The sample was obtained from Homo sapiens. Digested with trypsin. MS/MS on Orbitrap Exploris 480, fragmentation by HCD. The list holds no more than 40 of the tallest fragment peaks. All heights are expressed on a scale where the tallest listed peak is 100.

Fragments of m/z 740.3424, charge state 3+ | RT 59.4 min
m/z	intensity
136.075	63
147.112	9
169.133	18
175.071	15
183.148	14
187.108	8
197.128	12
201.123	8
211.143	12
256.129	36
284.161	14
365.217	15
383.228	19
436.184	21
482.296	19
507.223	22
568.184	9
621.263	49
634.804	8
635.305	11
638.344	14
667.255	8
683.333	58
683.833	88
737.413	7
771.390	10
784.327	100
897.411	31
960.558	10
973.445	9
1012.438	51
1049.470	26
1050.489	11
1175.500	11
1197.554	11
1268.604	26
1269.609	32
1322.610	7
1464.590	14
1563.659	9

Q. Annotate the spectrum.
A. 136.08 is immonium Y, 147.11 is y1, 169.13 is int(VP-CO), 175.07 is b2, 187.11 is int(SV), 197.13 is int(VP), 256.13 is b3-H2O, 284.16 is int(SVP), 383.23 is int(SVPV), 436.18 is y3, 482.30 is int(PVSVV), 507.22 is y4, 621.26 is y5, 638.34 is b7-H2O, 737.41 is b8-H2O, 784.33 is y6, 897.41 is y7, 973.45 is y17²⁺, 1012.44 is y8, 1175.50 is y9, 1322.61 is b13, 1464.59 is y12, 1563.66 is y13

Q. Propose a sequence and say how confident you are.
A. SSVPVSVVSDSYDIYNAC(cam)EK
Probability: 0.99

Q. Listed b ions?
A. b2 and b13.